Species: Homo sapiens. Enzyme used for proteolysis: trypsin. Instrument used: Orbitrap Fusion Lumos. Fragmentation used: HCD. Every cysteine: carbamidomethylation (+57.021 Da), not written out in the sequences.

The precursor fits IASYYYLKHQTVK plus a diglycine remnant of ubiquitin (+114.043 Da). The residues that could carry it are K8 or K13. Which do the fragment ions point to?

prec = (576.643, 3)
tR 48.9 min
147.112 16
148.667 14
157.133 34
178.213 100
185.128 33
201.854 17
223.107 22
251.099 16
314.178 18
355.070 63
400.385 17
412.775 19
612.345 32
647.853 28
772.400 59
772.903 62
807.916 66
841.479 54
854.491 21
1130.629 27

So it is K8: IASYYYLK(gg)HQTVK. What is seen for y1 at 147.112 and y5 at 612.345 fits K8 and does not fit K13.

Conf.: very strong, 99%
Annotated peaks:
147.112: y1
157.133: a2
185.128: b2
612.345: y5
772.400: y11(2+)
772.903: y11(2+) isotope
807.916: y12(2+)
1130.629: y8